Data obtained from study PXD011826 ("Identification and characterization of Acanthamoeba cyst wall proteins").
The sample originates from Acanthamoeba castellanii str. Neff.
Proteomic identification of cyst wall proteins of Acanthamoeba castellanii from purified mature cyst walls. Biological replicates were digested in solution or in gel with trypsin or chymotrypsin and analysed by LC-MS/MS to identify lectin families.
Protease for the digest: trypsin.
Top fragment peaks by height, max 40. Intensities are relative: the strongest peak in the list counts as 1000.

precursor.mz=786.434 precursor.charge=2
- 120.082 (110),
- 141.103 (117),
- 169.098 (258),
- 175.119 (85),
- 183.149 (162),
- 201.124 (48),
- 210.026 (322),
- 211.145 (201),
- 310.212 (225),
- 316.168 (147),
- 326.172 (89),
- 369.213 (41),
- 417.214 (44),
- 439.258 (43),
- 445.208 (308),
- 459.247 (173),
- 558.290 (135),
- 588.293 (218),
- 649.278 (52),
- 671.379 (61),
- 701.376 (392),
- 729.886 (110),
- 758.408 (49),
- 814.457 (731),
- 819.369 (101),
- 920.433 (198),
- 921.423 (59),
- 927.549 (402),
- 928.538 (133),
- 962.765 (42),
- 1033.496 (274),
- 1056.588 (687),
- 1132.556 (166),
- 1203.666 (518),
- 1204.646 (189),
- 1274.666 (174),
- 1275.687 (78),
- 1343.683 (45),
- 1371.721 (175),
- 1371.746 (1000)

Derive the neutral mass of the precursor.
1570.853 Da, the result of (m/z minus 1.00728) times 2.

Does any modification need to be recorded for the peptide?
No reportable modification.

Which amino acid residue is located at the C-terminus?
R, arginine.

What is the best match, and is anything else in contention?
LSPAFEILLEHFR
Probability: 99%

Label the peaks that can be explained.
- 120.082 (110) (Imm-F),
- 141.103 (117) (int. PA-CO),
- 169.098 (258) (int. PA),
- 175.119 (85) (y(1)),
- 183.149 (162) (none),
- 201.124 (48) (b(2)),
- 210.026 (322) (none),
- 211.145 (201) (none),
- 310.212 (225) (none),
- 316.168 (147) (int. PAF),
- 326.172 (89) (none),
- 369.213 (41) (b(4)),
- 417.214 (44) (none),
- 439.258 (43) (none),
- 445.208 (308) (int. PAFE),
- 459.247 (173) (y(3)),
- 558.290 (135) (int. PAFEI),
- 588.293 (218) (y(4)),
- 649.278 (52) (none),
- 671.379 (61) (int. PAFEIL),
- 701.376 (392) (y(5)),
- 729.886 (110) (y(12)++),
- 758.408 (49) (b(7)),
- 814.457 (731) (y(6)),
- 819.369 (101) (none),
- 920.433 (198) (none),
- 921.423 (59) (none),
- 927.549 (402) (y(7)),
- 928.538 (133) (none),
- 962.765 (42) (none),
- 1033.496 (274) (none),
- 1056.588 (687) (y(8)),
- 1132.556 (166) (none),
- 1203.666 (518) (y(9)),
- 1204.646 (189) (none),
- 1274.666 (174) (none),
- 1275.687 (78) (none),
- 1343.683 (45) (none),
- 1371.721 (175) (none),
- 1371.746 (1000) (y(11))